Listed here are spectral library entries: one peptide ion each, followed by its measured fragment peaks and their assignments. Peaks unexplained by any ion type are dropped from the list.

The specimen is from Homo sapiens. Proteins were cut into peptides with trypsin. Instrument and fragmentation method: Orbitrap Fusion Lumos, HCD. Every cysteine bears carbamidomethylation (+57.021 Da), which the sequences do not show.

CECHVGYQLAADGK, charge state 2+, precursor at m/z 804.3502
147.11:150 = y(1);186.12:152 = y(2)-H2O;204.13:962 = y(2);262.09:165 = a(2);270.10:98 = internal CH-CO;290.08:286 = b(2);
298.10:172 = internal CH;301.15:88 = y(3)-H2O;319.16:536 = y(3);349.15:95 = internal GYQ;372.19:78 = y(4)-H2O;390.20:570 = y(4);
397.17:107 = internal CHV;450.11:367 = b(3);461.24:501 = y(5);517.70:238 = b(8) 2+;559.18:414 = a(4);574.32:245 = y(6);
579.80:122 = y(11) 2+;587.17:719 = b(4);658.24:419 = a(5);659.81:146 = y(12) 2+;685.35:98 = y(7)-NH3;686.24:554 = b(5);
702.38:90 = y(7);743.26:186 = b(6);795.34:98 = parent-H2O 2+;795.84:238 = parent-NH3 2+;865.44:125 = y(8);878.32:119 = a(7);
906.32:327 = b(7);922.46:999 = y(9);1021.53:481 = y(10);1034.38:428 = b(8);1119.47:85 = a(9);1140.59:79 = y(11)-H2O;
1147.46:292 = b(9);1158.59:254 = y(11);1218.50:291 = b(10);1289.54:142 = b(11);1404.56:232 = b(12)
Match confidence: almost certain

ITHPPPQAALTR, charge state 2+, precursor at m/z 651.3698
175.12:29 = y(1);195.11:20 = internal PP;226.12:18 = internal PQ;235.12:75 = internal HP;239.11:33 = internal TH;334.19:200 = b(3)-H2O;
352.20:231 = b(3);378.72:52 = y(7) 2+;427.25:207 = y(8) 2+;475.77:369 = y(9) 2+;481.28:17 = internal PQAAL;531.33:17 = y(5);
535.30:57 = y(10)-H2O 2+;544.30:85 = y(10) 2+;756.44:129 = y(7);836.46:17 = y(8)-NH3;853.49:290 = y(8);933.52:31 = y(9)-NH3;
950.54:999 = y(9)
Match confidence: almost certain

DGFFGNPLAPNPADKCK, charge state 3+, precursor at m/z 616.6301
173.06:57 = b(2);183.15:123 = internal PL-CO;211.14:162 = internal PL;212.10:127 = internal NP;282.18:195 = internal PLA;307.14:99 = y(2);
319.14:75 = internal FGN;320.12:271 = b(3);382.21:59 = internal GNPL;435.24:114 = y(3);465.23:130 = y(8) 2+;495.22:67 = internal PNPAD;
500.75:118 = y(9) 2+;605.82:578 = y(11) 2+;623.31:72 = internal PNPADK;662.84:67 = y(12) 2+;691.35:271 = y(13) 2+;718.35:387 = y(6);
764.88:337 = y(14) 2+;832.40:50 = y(7);912.43:58 = y(8)-NH3;929.45:999 = y(8);1000.49:379 = y(9);1113.57:71 = y(10);
1210.62:108 = y(11)
Match confidence: almost certain